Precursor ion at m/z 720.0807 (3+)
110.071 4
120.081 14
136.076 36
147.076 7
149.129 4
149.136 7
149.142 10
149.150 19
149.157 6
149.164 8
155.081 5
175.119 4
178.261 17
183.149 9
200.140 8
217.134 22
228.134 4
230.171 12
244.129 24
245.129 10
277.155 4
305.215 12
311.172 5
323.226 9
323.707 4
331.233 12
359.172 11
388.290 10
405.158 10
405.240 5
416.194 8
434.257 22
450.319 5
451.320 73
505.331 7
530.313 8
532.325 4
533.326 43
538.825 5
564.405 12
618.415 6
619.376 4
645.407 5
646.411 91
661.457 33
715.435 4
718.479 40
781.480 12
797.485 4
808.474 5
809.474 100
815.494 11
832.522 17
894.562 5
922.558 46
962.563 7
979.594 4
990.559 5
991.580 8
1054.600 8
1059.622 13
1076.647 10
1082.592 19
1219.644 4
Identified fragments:
  120.081 F immonium
  136.076 Y immonium
  155.081 int(GP)
  217.134 int(PF-CO)
  245.129 int(PF)
  277.155 int(IY)
  305.215 whole tag
  331.233 y3++
  359.172 int(PFN)
  405.158 int(C[Carbamidomethyl]PF)
  416.194 int(PFNG)
  434.257 b1+
  451.320 y1+
  505.331 a2+
  530.313 y7-NH3++
  533.326 b2+
  538.825 y7++
  564.405 y2+
  618.415 a3+
  646.411 b3+
  661.457 y3+
  718.479 y4+
  781.480 a4+
  809.474 b4+
  815.494 y5-NH3+
  832.522 y5+
  894.562 a5+
  922.558 b5+
  962.563 y6-NH3+
  979.594 y6+
  1054.600 a6+
  1059.622 y7-NH3+
  1076.647 y7+
  1082.592 b6+
  1219.644 y8-NH3+
Sequences that fit: {"[TMTpro]-EVIYIC[Carbamidomethyl]PFNGPIK[TMTpro]": 0.99}
Chemical formula: C89[13C]14H162N18[15N]4O25S; Precursor mass error: +2.3 ppm; Matched intensity: 77%; Bond coverage: 12 of 12; Order not shown by the fragments: none

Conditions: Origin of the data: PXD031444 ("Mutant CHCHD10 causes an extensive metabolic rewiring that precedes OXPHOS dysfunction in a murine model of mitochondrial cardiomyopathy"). The sample was prepared from Mus musculus. The study asks how mutant CHCHD10 drives metabolic rewiring and the mitochondrial integrated stress response in the heart before bioenergetic failure. Heart tissue from CHCHD10 knock-in mutant mice and wild-type controls was profiled by proteomics. Recorded for this sample: material: heart. Proteolysis: trypsin. Acquired on Orbitrap Fusion Lumos with HCD.